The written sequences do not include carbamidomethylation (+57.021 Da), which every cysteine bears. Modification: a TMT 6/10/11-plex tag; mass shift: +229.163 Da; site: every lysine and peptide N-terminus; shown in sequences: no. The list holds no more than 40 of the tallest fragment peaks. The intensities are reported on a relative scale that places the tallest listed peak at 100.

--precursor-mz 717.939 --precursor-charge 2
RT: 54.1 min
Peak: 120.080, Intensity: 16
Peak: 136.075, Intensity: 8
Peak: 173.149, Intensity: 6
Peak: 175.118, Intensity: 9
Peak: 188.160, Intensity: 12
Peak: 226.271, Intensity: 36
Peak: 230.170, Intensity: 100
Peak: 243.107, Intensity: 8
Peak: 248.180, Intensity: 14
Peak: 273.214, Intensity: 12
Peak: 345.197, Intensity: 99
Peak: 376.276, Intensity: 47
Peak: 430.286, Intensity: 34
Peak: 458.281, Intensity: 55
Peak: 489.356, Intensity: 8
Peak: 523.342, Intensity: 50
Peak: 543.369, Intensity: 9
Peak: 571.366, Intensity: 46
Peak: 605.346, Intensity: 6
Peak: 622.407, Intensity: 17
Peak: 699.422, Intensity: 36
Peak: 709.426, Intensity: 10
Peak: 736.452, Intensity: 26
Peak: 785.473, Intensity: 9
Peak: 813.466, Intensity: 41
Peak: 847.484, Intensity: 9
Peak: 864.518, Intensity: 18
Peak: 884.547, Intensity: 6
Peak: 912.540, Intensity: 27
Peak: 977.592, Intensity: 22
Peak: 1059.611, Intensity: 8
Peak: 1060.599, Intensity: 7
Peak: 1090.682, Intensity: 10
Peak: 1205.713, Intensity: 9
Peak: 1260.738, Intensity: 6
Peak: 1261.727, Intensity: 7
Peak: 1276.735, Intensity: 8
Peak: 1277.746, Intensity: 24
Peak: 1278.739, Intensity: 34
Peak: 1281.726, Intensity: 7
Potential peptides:
1. DILQNVFK [0.99]
Monoisotopic mass: 1433.8648 Da
Matched intensity: 76%
Backbone bonds with an ion: 7 of 7
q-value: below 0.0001
Protein match: ATP-dependent DNA helicase Q1 (RECQL, P46063)
Precursor neutral mass: 1433.863 Da
Annotation: {"376.276": "y1+", "523.342": "y2+", "622.407": "y3+", "736.452": "y4+", "864.518": "y5+", "977.592": "y6+", "1090.682": "y7+", "345.197": "b1+", "458.281": "b2+", "571.366": "b3+", "699.422": "b4+", "813.466": "b5+", "912.540": "b6+", "1059.611": "b7+", "847.484": "y5-NH3+", "430.286": "a2+", "543.369": "a3+", "785.473": "a5+", "709.426": "prec-NH3++", "243.107": "internal QN", "120.080": "imm(F)", "230.170": "tag ion"}

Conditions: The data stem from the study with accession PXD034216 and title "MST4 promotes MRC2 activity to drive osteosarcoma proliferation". organism=Homo sapiens. The sample: strain: SaOS-2; material: osteosarcoma cells; tmt mix: MST4 overexpression and empty vector control, three replicates each. Enzyme: trypsin. Fragmentation by HCD; spectra measured on Orbitrap Fusion.